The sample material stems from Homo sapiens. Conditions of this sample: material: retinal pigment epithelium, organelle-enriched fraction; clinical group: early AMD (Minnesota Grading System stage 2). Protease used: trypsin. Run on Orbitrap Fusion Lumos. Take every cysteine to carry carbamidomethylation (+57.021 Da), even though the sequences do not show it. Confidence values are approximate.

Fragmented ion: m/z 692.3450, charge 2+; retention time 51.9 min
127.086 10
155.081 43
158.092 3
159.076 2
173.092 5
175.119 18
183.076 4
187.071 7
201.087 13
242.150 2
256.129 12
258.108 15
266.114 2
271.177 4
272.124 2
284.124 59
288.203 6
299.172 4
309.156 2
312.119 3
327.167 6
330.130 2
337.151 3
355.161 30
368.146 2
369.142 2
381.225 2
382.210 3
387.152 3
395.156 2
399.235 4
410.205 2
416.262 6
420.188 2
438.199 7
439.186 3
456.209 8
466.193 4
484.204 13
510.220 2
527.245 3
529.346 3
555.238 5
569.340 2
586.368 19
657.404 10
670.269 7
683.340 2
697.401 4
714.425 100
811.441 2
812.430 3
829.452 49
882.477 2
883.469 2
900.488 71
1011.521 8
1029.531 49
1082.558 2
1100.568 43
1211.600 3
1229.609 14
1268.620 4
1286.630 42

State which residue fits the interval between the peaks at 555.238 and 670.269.
Gap: 115.031 | Match: aspartate (D) | Residue mass: 115.027

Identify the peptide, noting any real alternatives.
PGEAEADGAGLQLR - 0.99

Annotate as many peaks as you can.
127.09,a2
155.08,b2
158.09,y1-NH3
159.08,GE-CO internal
173.09,EA-CO internal
175.12,y1
183.08,EA-H2O internal
187.07,GE internal
201.09,EA internal
242.15,LQ internal
256.13,a3
258.11,GEA internal
266.11,b3-H2O
271.18,y2-NH3
272.12,AEA internal
284.12,b3
288.20,y2
299.17,GLQ internal
312.12,EAE-H2O internal
327.17,a4
330.13,EAE internal
337.15,b4-H2O
355.16,b4
387.15,GEAE internal
399.24,y3-NH3
416.26,y3
456.21,a5
466.19,b5-H2O
484.20,b5
527.25,a6
529.35,y4
555.24,b6
569.34,y5-NH3
586.37,y5
657.40,y6
670.27,b7
683.34,precursor-H2O++
697.40,y7-NH3
714.43,y7
811.44,y8-H2O
812.43,y8-NH3
829.45,y8
882.48,y9-H2O
883.47,y9-NH3
900.49,y9
1011.52,y10-H2O
1029.53,y10
1082.56,y11-H2O
1100.57,y11
1211.60,y12-H2O
1229.61,y12
1268.62,y13-H2O
1286.63,y13

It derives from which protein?
Monocarboxylate transporter 3 (SLC16A8, O95907), residues 217 to 230.

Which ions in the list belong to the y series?
y1, y2, y3, y4, y5, y6, y7, y8, y9, y10, y11, y12 and y13.

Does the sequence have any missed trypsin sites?
Missed sites: 0.